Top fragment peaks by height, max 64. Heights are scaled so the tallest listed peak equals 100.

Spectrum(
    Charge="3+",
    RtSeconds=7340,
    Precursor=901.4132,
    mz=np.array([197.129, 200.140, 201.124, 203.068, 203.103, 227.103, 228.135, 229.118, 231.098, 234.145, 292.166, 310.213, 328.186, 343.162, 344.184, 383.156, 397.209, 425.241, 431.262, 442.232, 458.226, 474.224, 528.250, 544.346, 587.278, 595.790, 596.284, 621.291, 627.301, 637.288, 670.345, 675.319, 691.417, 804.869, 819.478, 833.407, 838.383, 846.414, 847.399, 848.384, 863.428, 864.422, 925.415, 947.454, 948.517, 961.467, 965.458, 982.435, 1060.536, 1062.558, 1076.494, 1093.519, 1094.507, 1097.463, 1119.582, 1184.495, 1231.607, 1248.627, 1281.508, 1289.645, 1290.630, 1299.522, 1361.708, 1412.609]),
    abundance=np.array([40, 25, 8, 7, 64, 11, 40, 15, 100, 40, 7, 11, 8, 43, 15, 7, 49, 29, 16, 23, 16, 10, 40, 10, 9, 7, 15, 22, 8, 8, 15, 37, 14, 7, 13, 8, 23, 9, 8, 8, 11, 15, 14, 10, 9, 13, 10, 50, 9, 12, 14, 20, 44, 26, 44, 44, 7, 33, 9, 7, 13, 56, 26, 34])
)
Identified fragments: {"234.15": "y2", "397.21": "y3", "528.25": "y4", "675.32": "y5", "838.38": "y6", "925.42": "y7", "982.44": "y8", "1097.46": "y9", "1184.50": "y10", "1299.52": "y11", "1412.61": "y12", "804.87": "y14²⁺", "231.10": "b2", "344.18": "b3", "458.23": "b4", "621.29": "b5", "965.46": "b8", "1094.51": "b9", "596.28": "b10²⁺", "1290.63": "b11", "1281.51": "y11-H2O", "947.45": "b8-H2O", "474.22": "b8-H2O²⁺", "1076.49": "b9-H2O", "587.28": "b10-H2O²⁺", "203.10": "a2", "197.13": "internal PV", "200.14": "internal LN-CO", "201.12": "internal LD-CO", "203.07": "internal DS", "227.10": "internal EP", "228.14": "internal LN", "229.12": "internal LD", "292.17": "internal YK", "310.21": "internal PVL", "328.19": "internal VLD", "425.24": "internal PVLD", "627.30": "internal PVLDSD"}
Call: TELNYKN(+0.98)TEPVLDSDGSYFMYSK, probability 0.95
Chemical formula: C120H176N26O43S
Matched intensity: 71%

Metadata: Proteins were proteolysed with trypsin. MS/MS on Q Exactive HF, fragmentation by HCD.